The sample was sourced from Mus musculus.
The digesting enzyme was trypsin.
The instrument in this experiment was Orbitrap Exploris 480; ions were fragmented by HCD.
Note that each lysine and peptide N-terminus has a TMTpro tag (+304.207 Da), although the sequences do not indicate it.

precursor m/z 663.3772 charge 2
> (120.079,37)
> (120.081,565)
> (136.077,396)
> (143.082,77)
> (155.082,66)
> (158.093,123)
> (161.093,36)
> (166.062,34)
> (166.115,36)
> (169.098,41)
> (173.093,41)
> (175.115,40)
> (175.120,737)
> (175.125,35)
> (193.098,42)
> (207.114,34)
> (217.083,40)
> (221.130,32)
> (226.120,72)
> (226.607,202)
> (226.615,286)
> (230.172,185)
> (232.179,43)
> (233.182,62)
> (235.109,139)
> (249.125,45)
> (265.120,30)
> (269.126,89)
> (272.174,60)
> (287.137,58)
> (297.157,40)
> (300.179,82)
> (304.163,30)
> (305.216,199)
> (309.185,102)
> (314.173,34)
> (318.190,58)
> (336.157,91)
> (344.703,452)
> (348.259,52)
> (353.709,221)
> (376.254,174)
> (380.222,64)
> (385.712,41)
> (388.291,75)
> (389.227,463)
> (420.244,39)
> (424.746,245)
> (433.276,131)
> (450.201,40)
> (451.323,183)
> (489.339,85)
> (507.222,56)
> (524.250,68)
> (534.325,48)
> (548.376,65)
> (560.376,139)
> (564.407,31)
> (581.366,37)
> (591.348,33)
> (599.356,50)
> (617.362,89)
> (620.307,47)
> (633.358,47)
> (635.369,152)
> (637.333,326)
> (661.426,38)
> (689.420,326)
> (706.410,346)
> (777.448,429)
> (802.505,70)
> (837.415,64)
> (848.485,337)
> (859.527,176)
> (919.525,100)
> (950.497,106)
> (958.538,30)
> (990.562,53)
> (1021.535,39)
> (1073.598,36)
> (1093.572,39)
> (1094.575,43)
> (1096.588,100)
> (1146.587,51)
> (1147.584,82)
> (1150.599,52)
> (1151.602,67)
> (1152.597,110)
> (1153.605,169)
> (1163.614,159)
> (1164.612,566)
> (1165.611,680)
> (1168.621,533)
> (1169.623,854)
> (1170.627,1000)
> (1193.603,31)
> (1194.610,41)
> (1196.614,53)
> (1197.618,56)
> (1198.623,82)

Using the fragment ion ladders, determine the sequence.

The neutral mass is 1324.740 Da for the 2+ precursor at m/z 663.3772.

From the C-terminus, the y series, with water plus one proton (19.018) as its origin:
y1 175.120: +156.102 = R
y2 304.163: +129.043 = E
y4 524.250: +220.087 = possibly G + Y
y5 637.333: +113.083 = L/I
y7 837.415: +200.082 = possibly A + E
y8 950.497: +113.082 = L/I
Final y -> MH+: 375.25 = A with the terminal +304.21

b series, reading in from the N-terminus, initial value a proton (1.007):
b1 376.254: +375.247 = A with the terminal +304.21
b2 489.339: +113.085 = L/I
b3 560.376: +71.037 = A
b4 689.420: +129.044 = E
b5 802.505: +113.085 = L/I
b6 859.527: +57.022 = G
Taking water and the last b ion from MH+ leaves 448.21 = a stretch of undetermined residues

b 859.527 plus y 304.163 differs from the neutral mass plus two protons by 163.06 = Y

The matching peptide is ALAELGYER; 1324.731 Da is its calculated mass. These steps cannot tell L from I.

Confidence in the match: 0.99
Explained peaks:
175.120	y1
304.163	y2
524.250	y4
637.333	y5
837.415	y7
950.497	y8
376.254	b1
489.339	b2
560.376	b3
689.420	b4
802.505	b5
859.527	b6
158.093	y1-NH3
287.137	y2-NH3
450.201	y3-NH3
507.222	y4-NH3
620.307	y5-NH3
348.259	a1
661.426	a4
314.173	internal-LAE
136.077	imm(Y)
305.216	cleaved tag